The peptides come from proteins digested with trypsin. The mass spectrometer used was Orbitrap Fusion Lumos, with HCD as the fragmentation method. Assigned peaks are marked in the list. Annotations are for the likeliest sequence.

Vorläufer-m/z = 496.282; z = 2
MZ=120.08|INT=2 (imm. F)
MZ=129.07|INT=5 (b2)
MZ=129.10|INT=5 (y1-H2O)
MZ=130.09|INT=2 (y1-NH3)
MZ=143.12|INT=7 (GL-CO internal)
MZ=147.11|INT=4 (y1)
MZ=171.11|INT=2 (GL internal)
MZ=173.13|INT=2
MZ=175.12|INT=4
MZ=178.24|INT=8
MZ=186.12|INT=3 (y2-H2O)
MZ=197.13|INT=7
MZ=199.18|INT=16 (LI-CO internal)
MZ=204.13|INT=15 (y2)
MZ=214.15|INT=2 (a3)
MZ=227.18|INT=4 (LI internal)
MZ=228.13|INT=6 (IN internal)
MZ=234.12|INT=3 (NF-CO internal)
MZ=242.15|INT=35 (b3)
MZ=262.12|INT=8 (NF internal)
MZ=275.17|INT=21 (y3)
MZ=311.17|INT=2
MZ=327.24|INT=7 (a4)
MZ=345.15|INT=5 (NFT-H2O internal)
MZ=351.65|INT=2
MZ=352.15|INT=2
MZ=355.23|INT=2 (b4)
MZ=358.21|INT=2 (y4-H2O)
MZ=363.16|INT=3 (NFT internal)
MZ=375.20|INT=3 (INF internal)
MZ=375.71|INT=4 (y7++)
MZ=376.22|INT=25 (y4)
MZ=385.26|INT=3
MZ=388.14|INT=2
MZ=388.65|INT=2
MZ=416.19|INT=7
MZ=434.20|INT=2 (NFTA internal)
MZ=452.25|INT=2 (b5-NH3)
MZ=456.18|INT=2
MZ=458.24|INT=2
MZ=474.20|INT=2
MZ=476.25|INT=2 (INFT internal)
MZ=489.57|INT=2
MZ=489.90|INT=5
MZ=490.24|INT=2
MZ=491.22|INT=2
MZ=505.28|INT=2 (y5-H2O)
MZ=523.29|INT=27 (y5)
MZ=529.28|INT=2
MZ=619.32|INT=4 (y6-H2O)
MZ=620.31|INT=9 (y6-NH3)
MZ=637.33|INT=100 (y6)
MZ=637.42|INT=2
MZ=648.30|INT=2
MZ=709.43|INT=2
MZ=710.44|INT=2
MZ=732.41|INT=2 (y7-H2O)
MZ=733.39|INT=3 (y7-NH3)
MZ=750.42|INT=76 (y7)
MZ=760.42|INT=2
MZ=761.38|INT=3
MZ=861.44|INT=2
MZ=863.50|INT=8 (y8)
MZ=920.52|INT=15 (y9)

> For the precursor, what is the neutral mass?
Multiplying (m/z − 1.00728) by 2 gives a neutral mass of 990.549 Da.

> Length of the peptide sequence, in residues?
10 amino acid residues.

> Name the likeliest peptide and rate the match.
AGLINFTAGK (prob. 0.99)

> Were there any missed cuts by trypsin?
None present.